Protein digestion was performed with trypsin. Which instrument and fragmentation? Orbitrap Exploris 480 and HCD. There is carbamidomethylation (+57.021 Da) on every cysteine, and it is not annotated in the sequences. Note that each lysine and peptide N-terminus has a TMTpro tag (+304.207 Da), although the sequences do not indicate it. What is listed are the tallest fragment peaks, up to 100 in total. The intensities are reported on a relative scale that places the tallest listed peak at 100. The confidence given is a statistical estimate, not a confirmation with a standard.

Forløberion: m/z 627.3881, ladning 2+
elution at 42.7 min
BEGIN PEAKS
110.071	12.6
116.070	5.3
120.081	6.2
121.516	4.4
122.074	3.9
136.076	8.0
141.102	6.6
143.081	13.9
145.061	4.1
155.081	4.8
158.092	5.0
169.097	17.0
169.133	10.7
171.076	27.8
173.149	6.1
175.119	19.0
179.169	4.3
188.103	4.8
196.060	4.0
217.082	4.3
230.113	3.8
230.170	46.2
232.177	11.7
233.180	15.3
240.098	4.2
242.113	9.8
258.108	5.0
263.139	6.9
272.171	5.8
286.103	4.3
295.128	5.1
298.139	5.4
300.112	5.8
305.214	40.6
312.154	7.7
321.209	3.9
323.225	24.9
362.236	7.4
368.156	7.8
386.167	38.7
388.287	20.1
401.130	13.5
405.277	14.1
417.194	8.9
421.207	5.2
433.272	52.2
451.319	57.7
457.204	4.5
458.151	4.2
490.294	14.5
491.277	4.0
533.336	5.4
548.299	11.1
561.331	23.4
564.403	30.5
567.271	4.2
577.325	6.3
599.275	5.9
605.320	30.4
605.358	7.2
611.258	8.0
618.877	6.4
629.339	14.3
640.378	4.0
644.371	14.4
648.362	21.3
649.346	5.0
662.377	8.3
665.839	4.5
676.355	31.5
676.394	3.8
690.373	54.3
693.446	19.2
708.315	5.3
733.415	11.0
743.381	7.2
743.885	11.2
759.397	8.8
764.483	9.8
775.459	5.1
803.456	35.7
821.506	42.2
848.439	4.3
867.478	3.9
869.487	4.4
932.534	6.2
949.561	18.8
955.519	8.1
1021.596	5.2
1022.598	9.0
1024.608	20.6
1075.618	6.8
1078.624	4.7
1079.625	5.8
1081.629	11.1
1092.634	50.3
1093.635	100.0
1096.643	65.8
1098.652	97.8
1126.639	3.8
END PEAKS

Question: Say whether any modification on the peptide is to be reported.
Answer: No.

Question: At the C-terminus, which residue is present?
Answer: Residue: lysine (K).

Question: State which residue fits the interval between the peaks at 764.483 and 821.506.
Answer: With a residue mass of 57.021, glycine (G) matches the gap of 57.023.

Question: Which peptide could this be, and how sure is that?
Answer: {"GAGAELK": "99%"}

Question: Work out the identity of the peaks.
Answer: 240.098: int(GAE-H2O), 258.108: int(GAE), 305.214: cleaved tag, 362.236: b1, 405.277: a2, 433.272: b2, 451.319: y1, 490.294: b3, 533.336: a4, 561.331: b4, 564.403: y2, 618.877: parent-NH3++, 662.377: a5, 690.373: b5, 693.446: y3, 764.483: y4, 775.459: a6, 803.456: b6, 821.506: y5